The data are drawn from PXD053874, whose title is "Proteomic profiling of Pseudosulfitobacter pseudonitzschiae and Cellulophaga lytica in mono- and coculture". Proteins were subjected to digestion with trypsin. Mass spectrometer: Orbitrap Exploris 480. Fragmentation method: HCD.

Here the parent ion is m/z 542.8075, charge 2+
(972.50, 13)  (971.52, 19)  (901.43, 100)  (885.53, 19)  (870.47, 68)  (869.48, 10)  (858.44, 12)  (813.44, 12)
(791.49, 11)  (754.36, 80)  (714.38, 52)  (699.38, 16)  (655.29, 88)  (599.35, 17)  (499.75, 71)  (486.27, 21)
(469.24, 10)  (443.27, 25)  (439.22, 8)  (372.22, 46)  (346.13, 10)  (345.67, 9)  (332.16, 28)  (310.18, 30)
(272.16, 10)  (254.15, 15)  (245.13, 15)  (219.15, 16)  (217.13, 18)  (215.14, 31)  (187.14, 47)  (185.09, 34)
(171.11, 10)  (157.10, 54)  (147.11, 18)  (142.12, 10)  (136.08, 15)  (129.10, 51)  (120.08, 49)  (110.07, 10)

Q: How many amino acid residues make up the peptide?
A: Number of residues: 11.

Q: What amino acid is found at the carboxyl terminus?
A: K (lysine).

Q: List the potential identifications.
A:
  LTGVDINPGAK, 0.99

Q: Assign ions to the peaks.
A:
147.11	y1
372.22	y4
599.35	y6
714.38	y7
813.44	y8
870.47	y9
971.52	y10
215.14	b2
272.16	b3
129.10	y1-H2O
469.24	y5-NH3
254.15	b3-H2O
187.14	a2
Probable co-eluting peptide: SPFVSEEYK, 2+, precursor 543.26. Ions: b2 185.09, y2 310.18, b3 332.16, y3 439.22, y5 655.29, y6 754.36, y7 901.43